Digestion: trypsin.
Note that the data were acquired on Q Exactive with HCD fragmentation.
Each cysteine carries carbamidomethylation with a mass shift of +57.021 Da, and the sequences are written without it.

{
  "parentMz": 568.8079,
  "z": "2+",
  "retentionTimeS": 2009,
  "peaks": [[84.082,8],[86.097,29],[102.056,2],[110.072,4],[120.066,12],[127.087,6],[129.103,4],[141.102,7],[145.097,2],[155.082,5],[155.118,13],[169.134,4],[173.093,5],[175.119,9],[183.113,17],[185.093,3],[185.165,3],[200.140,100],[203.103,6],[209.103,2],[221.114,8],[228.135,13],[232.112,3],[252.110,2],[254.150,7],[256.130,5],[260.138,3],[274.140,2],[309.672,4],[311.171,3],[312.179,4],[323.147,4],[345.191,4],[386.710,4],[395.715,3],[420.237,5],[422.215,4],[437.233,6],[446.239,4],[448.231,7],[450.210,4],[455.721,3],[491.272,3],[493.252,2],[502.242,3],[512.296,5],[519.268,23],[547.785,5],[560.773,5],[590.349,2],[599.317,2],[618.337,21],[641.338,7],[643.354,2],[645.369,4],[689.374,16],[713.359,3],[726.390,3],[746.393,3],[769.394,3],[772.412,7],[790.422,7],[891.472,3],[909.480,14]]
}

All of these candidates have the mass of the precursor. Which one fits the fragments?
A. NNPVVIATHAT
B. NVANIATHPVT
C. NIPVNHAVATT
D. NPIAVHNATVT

C. Matched b and y ions: 1 for A, 1 for B, 7 for C and 2 for D.

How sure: secure
Assignments: 86.097: imm(L/I), 102.056: y1-H2O, 110.072: imm(H), 120.066: y1, 145.097: internal AT-CO, 155.082: internal AT-H2O, 173.093: internal AT, 200.140: a2, 203.103: y2-H2O, 209.103: internal HA, 221.114: y2, 228.135: b2, 252.110: internal NH, 274.140: y3-H2O, 311.171: internal PVN, 323.147: internal NHA, 422.215: internal VNHA, 446.239: y9-H2O^2, 448.231: internal PVNH, 519.268: internal PVNHA, 599.317: y6, 618.337: internal PVNHAV, 713.359: y7, 746.393: b7, 891.472: y9-H2O, 909.480: y9